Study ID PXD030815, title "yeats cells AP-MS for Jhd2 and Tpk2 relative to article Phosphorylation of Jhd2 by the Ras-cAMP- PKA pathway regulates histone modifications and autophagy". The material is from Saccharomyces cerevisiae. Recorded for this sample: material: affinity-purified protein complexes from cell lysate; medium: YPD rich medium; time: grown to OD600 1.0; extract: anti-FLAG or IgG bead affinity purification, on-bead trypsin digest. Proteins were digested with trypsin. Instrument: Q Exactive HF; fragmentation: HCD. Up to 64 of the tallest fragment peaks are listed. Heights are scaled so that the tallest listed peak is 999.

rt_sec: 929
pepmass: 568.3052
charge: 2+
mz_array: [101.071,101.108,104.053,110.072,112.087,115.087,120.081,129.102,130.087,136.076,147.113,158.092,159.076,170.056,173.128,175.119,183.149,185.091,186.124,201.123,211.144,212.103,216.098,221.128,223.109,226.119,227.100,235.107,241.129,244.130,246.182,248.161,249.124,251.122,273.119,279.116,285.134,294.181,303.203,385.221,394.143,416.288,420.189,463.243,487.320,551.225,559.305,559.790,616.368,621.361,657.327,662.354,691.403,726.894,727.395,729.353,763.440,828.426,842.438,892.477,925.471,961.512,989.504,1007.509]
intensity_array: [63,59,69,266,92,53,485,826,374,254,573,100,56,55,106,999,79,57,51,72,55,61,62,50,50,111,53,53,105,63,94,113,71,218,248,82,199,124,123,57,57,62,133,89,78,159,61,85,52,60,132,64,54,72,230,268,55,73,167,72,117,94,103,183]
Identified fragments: 147.113 (y1), 246.182 (y2), 303.203 (y3), 416.288 (y4), 487.320 (y5), 616.368 (y6), 763.440 (y7), 892.477 (y8), 1007.509 (y9), 244.130 (b2), 989.504 (b9), 129.102 (y1-H2O), 130.087 (y1-NH3), 226.119 (b2-H2O), 227.100 (b2-NH3), 101.108 (a1), 559.305 (p-H2O^2), 559.790 (p-NH3^2), 120.081 (imm F)
Potential peptides:
#1 KDEFEALGVK (prob. 0.99)
PTMs: none; Theoretical neutral mass: 1134.5921 Da; Matched intensity: 38%; Backbone bonds with an ion: 9 of 9; Precursor neutral mass: 1134.596 Da; Specificity: one end was not made by the enzyme